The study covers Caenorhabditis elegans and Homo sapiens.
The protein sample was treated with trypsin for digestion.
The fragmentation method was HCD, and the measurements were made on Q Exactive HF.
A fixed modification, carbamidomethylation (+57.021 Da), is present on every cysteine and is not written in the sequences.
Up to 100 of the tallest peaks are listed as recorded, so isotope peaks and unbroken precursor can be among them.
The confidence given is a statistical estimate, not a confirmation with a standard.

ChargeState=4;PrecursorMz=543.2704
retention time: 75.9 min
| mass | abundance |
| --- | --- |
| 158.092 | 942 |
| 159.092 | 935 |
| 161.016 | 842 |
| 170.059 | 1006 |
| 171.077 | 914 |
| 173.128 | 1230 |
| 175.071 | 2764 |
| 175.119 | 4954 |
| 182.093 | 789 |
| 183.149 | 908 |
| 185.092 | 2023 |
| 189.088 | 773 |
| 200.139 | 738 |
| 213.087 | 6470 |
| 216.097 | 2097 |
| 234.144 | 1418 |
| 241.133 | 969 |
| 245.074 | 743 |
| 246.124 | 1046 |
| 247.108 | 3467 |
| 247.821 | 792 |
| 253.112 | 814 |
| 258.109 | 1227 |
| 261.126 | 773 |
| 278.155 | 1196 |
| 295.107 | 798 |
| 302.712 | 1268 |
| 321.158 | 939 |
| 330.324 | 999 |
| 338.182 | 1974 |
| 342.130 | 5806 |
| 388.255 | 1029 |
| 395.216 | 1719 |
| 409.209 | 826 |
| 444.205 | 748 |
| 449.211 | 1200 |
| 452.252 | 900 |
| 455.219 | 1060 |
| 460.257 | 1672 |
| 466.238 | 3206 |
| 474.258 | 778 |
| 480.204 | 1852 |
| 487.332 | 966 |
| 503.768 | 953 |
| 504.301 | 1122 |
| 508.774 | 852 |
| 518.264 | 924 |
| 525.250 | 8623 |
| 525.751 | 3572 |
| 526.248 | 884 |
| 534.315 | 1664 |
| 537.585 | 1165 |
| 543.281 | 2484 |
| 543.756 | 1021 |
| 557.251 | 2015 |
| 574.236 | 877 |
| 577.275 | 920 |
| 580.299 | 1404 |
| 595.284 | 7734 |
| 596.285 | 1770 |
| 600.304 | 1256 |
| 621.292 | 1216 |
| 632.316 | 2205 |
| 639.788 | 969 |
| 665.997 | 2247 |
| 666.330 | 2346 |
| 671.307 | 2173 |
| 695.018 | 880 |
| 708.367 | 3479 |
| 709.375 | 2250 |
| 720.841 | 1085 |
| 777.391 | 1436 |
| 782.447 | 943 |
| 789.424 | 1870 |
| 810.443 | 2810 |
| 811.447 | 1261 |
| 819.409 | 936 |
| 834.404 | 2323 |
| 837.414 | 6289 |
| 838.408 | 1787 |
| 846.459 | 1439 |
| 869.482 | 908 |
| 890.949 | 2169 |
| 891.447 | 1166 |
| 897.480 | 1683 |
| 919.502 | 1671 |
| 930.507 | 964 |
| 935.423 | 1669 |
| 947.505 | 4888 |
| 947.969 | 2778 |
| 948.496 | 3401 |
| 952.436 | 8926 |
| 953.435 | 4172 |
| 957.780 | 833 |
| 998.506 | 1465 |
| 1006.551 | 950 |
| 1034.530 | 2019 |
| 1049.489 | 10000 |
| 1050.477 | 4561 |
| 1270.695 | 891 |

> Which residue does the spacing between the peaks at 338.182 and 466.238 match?
The spacing of 128.056 matches glutamine (Q), whose residue mass is 128.059.

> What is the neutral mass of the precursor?
Result 2169.052 Da; calc: (m/z − 1.00728) × 4.

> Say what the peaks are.
175.12 (y1) | 338.18 (y2) | 466.24 (y3) | 595.28 (y4) | 708.37 (y5) | 837.41 (y6) | 952.44 (y7) | 1049.49 (y8) | 525.25 (y8++) | 518.26 (y12+++) | 834.40 (y13++) | 890.95 (y14++) | 947.97 (y15++) | 632.32 (y15+++) | 998.51 (y16++) | 695.02 (y17+++) | 175.07 (b2) | 666.00 (b17+++) | 158.09 (y1-NH3) | 321.16 (y2-NH3) | 449.21 (y3-NH3) | 577.28 (y4-H2O) | 819.41 (y6-H2O) | 935.42 (y7-NH3) | 258.11 (b3-H2O) | 171.08 (int ST-H2O) | 185.09 (int PD-CO) | 189.09 (int ST) | 213.09 (int PD) | 216.10 (int TN) | 245.07 (int DE) | 342.13 (int PDE) | 444.21 (int TNLD) | 504.30 (int RPLH) | 525.75 (y8++ 13C) | 526.25 (y8++ 13C2) | 596.29 (y4 13C) | 666.33 (b17+++ 13C) | 709.38 (y5 13C) | 891.45 (y14++ 13C) | 953.44 (y7 13C)

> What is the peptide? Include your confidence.
SSTNLDRPLHPDEIEQYR (very high, 99%)

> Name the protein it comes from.
Uncharacterized protein C51G7.4 (C51G7.4, Q9N5W1, Caenorhabditis elegans), residues 181 to 198; the same sequence is also encoded elsewhere (other genes: 2).